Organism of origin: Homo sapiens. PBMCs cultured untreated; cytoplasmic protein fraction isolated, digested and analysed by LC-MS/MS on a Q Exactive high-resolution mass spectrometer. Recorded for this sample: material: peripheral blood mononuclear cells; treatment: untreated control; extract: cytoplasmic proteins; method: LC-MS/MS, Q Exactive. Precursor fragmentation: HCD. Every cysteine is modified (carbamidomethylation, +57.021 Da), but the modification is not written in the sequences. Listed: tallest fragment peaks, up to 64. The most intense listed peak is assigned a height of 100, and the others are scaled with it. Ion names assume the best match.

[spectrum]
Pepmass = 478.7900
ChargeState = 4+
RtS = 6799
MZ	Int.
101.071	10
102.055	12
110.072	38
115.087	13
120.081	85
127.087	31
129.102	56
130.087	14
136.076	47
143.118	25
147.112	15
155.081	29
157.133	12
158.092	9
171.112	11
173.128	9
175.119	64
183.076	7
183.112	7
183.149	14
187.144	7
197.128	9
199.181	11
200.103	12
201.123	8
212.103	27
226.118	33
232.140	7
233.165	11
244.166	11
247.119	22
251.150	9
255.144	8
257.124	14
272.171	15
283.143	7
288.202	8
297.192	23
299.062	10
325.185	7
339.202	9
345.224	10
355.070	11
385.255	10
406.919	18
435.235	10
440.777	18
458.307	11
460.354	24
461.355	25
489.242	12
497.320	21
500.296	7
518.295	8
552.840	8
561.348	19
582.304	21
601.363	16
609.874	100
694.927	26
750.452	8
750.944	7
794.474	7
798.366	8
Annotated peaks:
175.119	y1
440.777	y7 2+
497.320	y8 2+
561.348	y9 2+
609.874	y10 2+
406.919	y10 3+
694.927	y12 2+
794.474	y14 2+
155.081	b2
212.103	b3
325.185	b4
158.092	y1-NH3
552.840	y9-NH3 2+
601.363	y10-NH3 2+
127.087	a2
297.192	a4
257.124	int(AQG)
339.202	int(LPQ)
101.071	Imm-Q
110.072	Imm-H
Best match: GPGLAQGLPQLHSLVLRR, 0.90
Formula: C85H146N28O22
Error: +7.4 ppm
Explained intensity: 42%
Protein: Leucine-rich repeat-containing protein 47 (LRRC47, Q8N1G4)
Measured neutral mass: 1911.131 Da